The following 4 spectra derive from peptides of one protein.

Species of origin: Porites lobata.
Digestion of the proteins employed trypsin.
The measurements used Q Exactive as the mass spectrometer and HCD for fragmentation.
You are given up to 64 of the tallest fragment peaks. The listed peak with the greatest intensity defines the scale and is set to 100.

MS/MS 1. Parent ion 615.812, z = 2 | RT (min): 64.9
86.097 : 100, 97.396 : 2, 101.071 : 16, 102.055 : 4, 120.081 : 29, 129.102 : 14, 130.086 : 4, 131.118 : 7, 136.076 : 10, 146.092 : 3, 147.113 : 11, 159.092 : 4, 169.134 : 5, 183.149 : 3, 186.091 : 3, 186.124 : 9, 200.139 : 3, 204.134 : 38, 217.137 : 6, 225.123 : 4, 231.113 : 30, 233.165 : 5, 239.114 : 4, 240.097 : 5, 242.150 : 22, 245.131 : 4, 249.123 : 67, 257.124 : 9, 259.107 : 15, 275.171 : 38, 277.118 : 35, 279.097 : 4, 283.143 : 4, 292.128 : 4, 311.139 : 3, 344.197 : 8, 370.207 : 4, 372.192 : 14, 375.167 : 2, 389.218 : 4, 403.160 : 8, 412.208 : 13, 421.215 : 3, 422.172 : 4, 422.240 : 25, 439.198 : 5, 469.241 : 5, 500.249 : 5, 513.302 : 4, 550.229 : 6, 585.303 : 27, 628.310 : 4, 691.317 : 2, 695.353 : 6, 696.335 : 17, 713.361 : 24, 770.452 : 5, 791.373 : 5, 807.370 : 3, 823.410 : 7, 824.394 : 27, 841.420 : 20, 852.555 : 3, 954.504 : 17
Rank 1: EFLQQYFAGK, secure
What each peak is: 147.11 [y1]; 204.13 [y2]; 275.17 [y3]; 422.24 [y4]; 585.30 [y5]; 713.36 [y6]; 841.42 [y7]; 421.22 [y7(2+)]; 954.50 [y8]; 277.12 [b2]; 129.10 [y1-H2O]; 130.09 [y1-NH3]; 186.12 [y2-H2O]; 696.34 [y6-NH3]; 824.39 [y7-NH3]; 469.24 [y8-NH3(2+)]; 259.11 [b2-H2O]; 372.19 [b3-H2O]; 500.25 [b4-H2O]; 628.31 [b5-H2O]; 791.37 [b6-H2O]; 102.06 [a1]; 249.12 [a2]; 242.15 [int. LQ]; 257.12 [int. QQ]; 283.14 [int. YF-CO]; 292.13 [int. QY]; 311.14 [int. YF]; 370.21 [int. LQQ]; 389.22 [int. FLQ]; 439.20 [int. QYF]; 86.10 [imm L/I]; 101.07 [imm Q]; 120.08 [imm F]; 136.08 [imm Y]

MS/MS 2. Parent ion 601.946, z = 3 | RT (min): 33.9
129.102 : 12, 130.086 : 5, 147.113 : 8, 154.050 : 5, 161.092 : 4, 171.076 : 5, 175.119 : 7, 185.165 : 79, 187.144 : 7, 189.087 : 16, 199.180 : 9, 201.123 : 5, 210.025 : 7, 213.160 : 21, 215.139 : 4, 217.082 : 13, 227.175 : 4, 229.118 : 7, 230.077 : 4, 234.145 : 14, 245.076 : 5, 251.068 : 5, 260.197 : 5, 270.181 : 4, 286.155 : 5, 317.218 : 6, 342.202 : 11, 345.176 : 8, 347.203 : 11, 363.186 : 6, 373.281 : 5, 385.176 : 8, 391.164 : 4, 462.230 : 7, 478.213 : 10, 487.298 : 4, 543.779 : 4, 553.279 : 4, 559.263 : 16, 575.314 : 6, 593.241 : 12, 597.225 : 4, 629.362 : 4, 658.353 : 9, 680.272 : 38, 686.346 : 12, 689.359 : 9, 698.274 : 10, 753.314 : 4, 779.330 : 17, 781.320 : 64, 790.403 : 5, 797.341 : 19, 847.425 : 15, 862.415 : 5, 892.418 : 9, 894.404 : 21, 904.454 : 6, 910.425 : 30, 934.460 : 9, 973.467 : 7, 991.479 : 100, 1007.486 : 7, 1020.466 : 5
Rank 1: SEDQHTVLITSDDESK, secure
What each peak is: 147.11 [y1]; 234.15 [y2]; 363.19 [y3]; 478.21 [y4]; 593.24 [y5]; 680.27 [y6]; 781.32 [y7]; 391.16 [y7(2+)]; 894.40 [y8]; 1007.49 [y9]; 217.08 [b2]; 597.23 [b5]; 698.27 [b6]; 797.34 [b7]; 910.43 [b8]; 129.10 [y1-H2O]; 130.09 [y1-NH3]; 345.18 [y3-H2O]; 779.33 [b7-H2O]; 892.42 [b8-H2O]; 189.09 [a2]
Another precursor seems to contribute: VIGSGTNLDTAR, 2+, precursor 602.32. Ions: 175.12 [y1]; 213.16 [b2]; 270.18 [b3]; 347.20 [y3]; 462.23 [y4]; 575.31 [y5]; 689.36 [y6]; 790.40 [y7]; 847.43 [y8]; 934.46 [y9]; 991.48 [y10]

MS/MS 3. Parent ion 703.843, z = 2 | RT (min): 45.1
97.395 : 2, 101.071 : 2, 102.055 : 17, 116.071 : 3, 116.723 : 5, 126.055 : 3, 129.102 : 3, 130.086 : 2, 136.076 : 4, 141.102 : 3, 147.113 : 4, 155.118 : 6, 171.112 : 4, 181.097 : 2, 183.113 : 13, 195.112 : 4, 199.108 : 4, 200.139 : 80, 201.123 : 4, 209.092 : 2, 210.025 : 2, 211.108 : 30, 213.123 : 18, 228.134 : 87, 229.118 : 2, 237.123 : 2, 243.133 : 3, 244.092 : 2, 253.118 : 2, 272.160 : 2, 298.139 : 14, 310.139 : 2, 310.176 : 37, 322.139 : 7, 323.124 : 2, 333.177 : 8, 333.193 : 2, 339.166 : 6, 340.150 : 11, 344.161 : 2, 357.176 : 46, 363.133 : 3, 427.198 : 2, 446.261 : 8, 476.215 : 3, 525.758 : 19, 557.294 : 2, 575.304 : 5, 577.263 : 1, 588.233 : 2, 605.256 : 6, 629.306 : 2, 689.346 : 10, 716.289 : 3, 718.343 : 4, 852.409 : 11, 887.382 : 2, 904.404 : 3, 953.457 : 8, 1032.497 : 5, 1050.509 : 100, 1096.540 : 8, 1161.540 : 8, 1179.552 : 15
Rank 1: NLEPTYNELGEK, secure
What each peak is: 147.11 [y1]; 333.18 [y3]; 446.26 [y4]; 575.30 [y5]; 689.35 [y6]; 852.41 [y7]; 953.46 [y8]; 1050.51 [y9]; 525.76 [y9(2+)]; 1179.55 [y10]; 228.13 [b2]; 357.18 [b3]; 718.34 [b6]; 129.10 [y1-H2O]; 130.09 [y1-NH3]; 557.29 [y5-H2O]; 1032.50 [y9-H2O]; 1161.54 [y10-H2O]; 211.11 [b2-NH3]; 339.17 [b3-H2O]; 340.15 [b3-NH3]; 200.14 [a2]; 171.11 [int. LG]; 181.10 [int. PT-H2O]; 199.11 [int. PT]; 243.13 [int. LE]; 244.09 [int. NE]; 476.22 [int. PTYN]; 605.26 [int. PTYNE]; 102.06 [imm E]; 136.08 [imm Y]

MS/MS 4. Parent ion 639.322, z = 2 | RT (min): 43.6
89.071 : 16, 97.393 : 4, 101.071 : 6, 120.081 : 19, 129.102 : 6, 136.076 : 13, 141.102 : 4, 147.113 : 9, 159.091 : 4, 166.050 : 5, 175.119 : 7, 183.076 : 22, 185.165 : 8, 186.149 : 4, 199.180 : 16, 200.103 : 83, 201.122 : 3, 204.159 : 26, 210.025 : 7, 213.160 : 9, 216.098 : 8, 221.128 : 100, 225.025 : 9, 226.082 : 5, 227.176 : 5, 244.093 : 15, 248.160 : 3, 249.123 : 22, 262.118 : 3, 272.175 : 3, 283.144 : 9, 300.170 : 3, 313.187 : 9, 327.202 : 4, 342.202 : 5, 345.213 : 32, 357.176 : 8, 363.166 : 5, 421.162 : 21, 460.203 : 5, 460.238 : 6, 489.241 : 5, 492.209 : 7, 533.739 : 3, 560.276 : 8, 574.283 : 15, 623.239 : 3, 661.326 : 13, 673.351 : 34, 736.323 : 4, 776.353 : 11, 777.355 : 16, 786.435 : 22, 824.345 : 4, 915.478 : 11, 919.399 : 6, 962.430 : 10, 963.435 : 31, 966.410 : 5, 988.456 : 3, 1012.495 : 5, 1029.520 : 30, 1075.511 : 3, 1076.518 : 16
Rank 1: TFNEIVNDPTK, secure
What each peak is: 147.11 [y1]; 248.16 [y2]; 345.21 [y3]; 460.24 [y4]; 574.28 [y5]; 673.35 [y6]; 786.44 [y7]; 915.48 [y8]; 1029.52 [y9]; 249.12 [b2]; 363.17 [b3]; 492.21 [b4]; 129.10 [y1-H2O]; 327.20 [y3-H2O]; 1012.50 [y9-NH3]; 221.13 [a2]; 342.20 [int. EIV]; 357.18 [int. NEI]; 120.08 [imm F]

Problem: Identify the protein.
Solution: Protein disulfide-isomerase (PLOB_00018854, A0ABN8NJQ1).

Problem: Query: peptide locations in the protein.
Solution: SEDQHTVLITSDDESK (310-325), EFLQQYFAGK (339-348), TFNEIVNDPTK (373-383), NLEPTYNELGEK (399-410).

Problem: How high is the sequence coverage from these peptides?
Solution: 49 of 497 residues, which is 10%.